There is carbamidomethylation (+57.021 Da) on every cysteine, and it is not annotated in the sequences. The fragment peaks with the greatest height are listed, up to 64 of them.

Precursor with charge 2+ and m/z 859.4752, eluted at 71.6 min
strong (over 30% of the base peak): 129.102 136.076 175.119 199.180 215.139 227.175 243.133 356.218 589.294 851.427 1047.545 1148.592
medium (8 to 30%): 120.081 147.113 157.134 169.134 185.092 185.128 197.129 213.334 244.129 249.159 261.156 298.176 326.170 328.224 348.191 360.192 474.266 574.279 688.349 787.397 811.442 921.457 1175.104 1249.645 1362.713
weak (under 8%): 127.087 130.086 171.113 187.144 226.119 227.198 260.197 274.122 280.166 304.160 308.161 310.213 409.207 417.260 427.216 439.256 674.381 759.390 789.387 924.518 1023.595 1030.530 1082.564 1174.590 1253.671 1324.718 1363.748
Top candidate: LLELTTPVYVDNVNK, secure
Formula: C78H128N18O25 | Theoretical neutral mass: 1716.9298 Da | Mass error: +3.5 ppm | From protein: Thioredoxin domain-containing protein (DPMN_088723, A0A9D4QXI4) | Species: Dreissena polymorpha | Measured neutral mass: 1716.936 Da | Order not fixed by the main ion series: P7-V8, Y9-V10, N12-V13
Marked peaks: 129.102 y1-H2O+ | 130.086 y1-NH3+ | 136.076 Y immonium | 147.113 y1+ | 169.134 PV-CO internal | 187.144 LT-CO internal | 197.129 PV internal | 199.180 a2+ | 215.139 LT internal | 227.175 b2+ | 243.133 LE internal | 244.129 y2-NH3+ | 261.156 y2+ | 280.166 TPV-H2O internal | 298.176 TPV internal | 328.224 a3+ | 356.218 b3+ | 360.192 PVY internal | 474.266 y4+ | 589.294 y5+ | 851.427 y7+ | 1030.530 y9-NH3+ | 1047.545 y9+ | 1148.592 y10+ | 1249.645 y11+ | 1362.713 y12+

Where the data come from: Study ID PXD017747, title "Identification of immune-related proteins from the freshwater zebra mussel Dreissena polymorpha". Sample from Dreissena polymorpha. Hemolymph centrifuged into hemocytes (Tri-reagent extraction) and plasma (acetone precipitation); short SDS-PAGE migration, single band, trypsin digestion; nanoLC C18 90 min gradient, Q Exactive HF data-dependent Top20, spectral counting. Digestion of the proteins employed trypsin. MS/MS acquired on Q Exactive HF.